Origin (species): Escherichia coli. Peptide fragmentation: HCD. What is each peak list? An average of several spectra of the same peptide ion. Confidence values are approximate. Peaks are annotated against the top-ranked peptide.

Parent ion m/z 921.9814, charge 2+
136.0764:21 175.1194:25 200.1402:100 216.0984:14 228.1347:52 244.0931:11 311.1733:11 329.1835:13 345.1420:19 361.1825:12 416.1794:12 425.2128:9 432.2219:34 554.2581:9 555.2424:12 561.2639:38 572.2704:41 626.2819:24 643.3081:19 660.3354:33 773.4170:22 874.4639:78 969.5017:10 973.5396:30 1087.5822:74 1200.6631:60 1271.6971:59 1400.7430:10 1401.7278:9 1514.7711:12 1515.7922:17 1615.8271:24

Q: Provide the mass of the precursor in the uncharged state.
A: 1841.948 Da, found by subtracting 1.00728 from the m/z and multiplying the difference by 2.

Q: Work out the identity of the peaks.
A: 175.12 [y1] | 361.18 [y3] | 432.22 [y4] | 561.26 [y5] | 660.34 [y6] | 773.42 [y7] | 874.46 [y8] | 973.54 [y9] | 1087.58 [y10] | 1200.66 [y11] | 1271.70 [y12] | 1400.74 [y13] | 1514.77 [y14] | 1615.83 [y15] | 228.13 [b2] | 329.18 [b3] | 572.27 [b5] | 643.31 [b6] | 969.50 [b9] | 311.17 [b3-H2O] | 425.21 [b4-H2O] | 554.26 [b5-H2O] | 555.24 [b5-NH3] | 626.28 [b6-NH3] | 200.14 [a2] | 216.10 [internal TN] | 244.09 [internal NE] | 345.14 [internal TNE] | 416.18 [internal TNEA] | 1401.73 [y13 M+1] | 1515.79 [y14 M+1]

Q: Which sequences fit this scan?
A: (+57.02)-GLTNEALNVTLVEAGER
ID confidence: 0.99

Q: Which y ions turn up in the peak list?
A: y1, y3, y4, y5, y6, y7, y8, y9, y10, y11, y12, y13, y14 and y15.